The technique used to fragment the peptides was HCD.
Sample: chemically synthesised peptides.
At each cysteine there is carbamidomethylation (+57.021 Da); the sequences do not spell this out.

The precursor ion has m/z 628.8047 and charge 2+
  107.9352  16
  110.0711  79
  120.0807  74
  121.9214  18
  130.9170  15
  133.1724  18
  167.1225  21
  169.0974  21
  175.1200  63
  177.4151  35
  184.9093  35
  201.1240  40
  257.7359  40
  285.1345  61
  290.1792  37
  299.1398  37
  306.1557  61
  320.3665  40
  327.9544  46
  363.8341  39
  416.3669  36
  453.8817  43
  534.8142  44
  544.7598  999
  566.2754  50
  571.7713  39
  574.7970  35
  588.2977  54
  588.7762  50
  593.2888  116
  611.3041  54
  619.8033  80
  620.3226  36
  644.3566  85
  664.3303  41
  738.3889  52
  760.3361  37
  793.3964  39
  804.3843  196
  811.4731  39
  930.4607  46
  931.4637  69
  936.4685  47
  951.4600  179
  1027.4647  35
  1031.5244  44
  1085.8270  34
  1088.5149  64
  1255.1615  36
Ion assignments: H immonium 110.0711, F immonium 120.0807, b2 169.0974, y1 175.1200, int HF 285.1345, b3 306.1557, y8 2+ 544.7598, y9 2+ 593.2888, precursor-H2O 2+ 619.8033, y5 644.3566, y6 804.3843, y7 951.4600, y8 1088.5149
Sequences that fit:
  APHFCPVCLR, 99%
PTMs: only the fixed ones
Bond coverage: 6 of 9
Precursor neutral mass: 1255.595 Da